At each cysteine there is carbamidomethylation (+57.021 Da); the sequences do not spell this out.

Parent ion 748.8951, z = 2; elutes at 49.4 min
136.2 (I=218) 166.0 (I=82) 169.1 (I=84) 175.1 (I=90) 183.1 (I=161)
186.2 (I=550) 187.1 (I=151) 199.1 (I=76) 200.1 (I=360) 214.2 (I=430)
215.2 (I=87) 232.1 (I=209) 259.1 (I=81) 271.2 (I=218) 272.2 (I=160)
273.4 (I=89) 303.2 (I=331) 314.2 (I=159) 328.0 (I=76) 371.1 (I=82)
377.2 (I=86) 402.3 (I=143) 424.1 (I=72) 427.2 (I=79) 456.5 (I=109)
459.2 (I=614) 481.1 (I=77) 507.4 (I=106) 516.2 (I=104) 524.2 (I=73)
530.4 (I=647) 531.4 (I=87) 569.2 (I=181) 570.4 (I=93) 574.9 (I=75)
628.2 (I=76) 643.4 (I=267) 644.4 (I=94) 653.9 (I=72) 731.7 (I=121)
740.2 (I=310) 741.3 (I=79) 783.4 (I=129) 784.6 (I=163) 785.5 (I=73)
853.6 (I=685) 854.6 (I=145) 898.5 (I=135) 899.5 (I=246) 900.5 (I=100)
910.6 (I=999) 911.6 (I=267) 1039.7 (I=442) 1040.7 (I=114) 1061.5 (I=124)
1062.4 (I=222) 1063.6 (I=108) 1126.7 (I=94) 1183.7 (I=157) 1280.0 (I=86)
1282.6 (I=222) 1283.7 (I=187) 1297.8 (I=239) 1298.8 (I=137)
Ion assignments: 175.1 [y_1 +R] | 232.1 [y_2 +G] | 303.2 [y_3 +A] | 402.3 [y_4 +V] | 459.2 [y_5 +G] | 530.4 [y_6 +A] | 643.4 [y_7 +L] | 853.6 [y_9 +PL] | 427.2 [y_9^2+] | 910.6 [y_10 +G] | 1039.7 [y_11 +E] | 1126.7 [y_12 +S] | 1183.7 [y_13 +G] | 1297.8 [y_14 +N] | 200.1 [b_2 +AQ] | 314.2 [b_3 +N] | 371.1 [b_4 +G] | 214.2 [y_2-H2O] | 183.1 [b_2-NH3] | 569.2 [b_6-H2O] | 740.2 [p-H2O^2+] | 531.4 [y_6 isotope] | 854.6 [y_9 isotope] | 911.6 [y_10 isotope] | 1040.7 [y_11 isotope] | 1298.8 [y_14 isotope]
Ranking: {"AQNGSEGPLLAGVAGR": 0.99}
Formula: C62H105N21O22
Calculated monoisotopic mass: 1495.7743 Da
Explained intensity: 60%
Bond coverage: 13 of 15
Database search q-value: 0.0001
From protein: ATP synthase subunit delta (atpH, A9W2R4)
Location: 2-17
Species: Methylorubrum extorquens

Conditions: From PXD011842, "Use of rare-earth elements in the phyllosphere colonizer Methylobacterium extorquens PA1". The sample material stems from Methylorubrum extorquens PA1. Sample details: strain: PA1; material: bacterial cells. Digestion of the proteins employed trypsin. Fragmentation: HCD; instrument: Orbitrap Fusion. Fragment m/z values are accurate only to about 0.5.